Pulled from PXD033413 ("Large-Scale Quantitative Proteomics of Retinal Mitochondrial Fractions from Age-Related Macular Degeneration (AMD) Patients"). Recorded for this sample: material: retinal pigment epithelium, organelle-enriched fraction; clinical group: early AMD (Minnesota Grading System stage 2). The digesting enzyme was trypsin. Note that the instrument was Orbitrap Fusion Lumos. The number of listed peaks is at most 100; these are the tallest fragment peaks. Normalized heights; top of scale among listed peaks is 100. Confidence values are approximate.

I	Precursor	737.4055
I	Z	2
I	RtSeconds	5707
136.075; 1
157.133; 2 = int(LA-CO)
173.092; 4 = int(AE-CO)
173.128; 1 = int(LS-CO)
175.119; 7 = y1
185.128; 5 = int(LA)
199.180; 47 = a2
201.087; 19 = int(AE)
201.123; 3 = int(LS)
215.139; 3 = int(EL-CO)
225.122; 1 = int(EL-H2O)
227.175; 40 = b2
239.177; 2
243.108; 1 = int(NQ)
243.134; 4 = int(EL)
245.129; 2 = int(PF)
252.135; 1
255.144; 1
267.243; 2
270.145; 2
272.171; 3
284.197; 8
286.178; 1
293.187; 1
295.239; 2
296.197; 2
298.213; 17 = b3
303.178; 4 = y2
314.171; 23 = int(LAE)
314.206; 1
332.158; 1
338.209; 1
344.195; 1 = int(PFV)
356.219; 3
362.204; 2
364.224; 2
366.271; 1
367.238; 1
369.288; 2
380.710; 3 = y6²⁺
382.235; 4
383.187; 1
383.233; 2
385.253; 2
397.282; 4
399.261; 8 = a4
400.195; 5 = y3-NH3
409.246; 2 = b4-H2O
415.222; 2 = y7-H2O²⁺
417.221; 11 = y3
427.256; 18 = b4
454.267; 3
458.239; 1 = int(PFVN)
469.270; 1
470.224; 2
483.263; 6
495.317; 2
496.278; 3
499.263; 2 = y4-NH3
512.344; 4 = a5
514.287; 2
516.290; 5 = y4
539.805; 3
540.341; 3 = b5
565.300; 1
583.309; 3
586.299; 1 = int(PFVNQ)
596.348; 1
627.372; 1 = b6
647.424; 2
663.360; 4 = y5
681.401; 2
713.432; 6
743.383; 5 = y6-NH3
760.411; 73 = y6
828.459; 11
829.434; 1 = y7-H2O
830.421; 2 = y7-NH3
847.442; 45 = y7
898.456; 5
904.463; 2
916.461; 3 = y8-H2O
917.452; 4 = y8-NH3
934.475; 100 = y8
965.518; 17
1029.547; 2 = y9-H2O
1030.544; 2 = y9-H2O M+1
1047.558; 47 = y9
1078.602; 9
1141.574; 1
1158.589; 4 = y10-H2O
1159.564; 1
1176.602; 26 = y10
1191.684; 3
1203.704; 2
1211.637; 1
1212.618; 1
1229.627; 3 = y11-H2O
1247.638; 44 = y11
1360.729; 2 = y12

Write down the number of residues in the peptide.
A total of 13 residues.

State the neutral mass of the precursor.
1472.796 Da; that is (m/z − 1.00728) times 2.

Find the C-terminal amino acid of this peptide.
That is arginine (R).

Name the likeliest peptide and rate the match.
LLAELSSPFVNQR - high
Probable second peptide in the scan: LGLLLHDSIQIPR, 2+, precursor 737.94. Ions: y2 272.171, b3 284.197, b4 397.282, b6 647.424, y6 713.432, y7 828.459, y8 965.518, y9 1078.602, y10 1191.684, b11 1203.704